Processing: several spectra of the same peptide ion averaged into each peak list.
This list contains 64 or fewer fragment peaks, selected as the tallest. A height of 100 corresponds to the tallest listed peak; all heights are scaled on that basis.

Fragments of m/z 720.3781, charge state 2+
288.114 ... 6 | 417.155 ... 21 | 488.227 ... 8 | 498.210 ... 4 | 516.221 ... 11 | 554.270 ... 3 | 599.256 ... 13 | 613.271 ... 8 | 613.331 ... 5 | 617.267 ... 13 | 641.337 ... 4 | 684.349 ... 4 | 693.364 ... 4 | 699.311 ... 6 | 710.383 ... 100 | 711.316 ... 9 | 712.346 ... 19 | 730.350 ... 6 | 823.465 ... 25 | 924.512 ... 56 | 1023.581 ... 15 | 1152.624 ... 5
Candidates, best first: {"SAEEVTLPSTLHR": "99%"}
PTMs: none
Molecular formula: C61H102N18O22
Calculated monoisotopic mass: 1438.7416 Da
Bond coverage: 7 of 12
Residues the ladder does not order: S1-A2, S9-R13
Labelled peaks:
b3+	288.114
b4+	417.155
a5+	488.227
b5-H2O+	498.210
b5+	516.221
b6-H2O+	599.256
y5+	613.331
b6+	617.267
y11++	641.337
y6-NH3+	693.364
y6+	710.383
b7-H2O+	712.346
b7+	730.350
y7+	823.465
y8+	924.512
y9+	1023.581
y10+	1152.624

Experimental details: Biological source: Zea mays. Which fragmentation method? CID.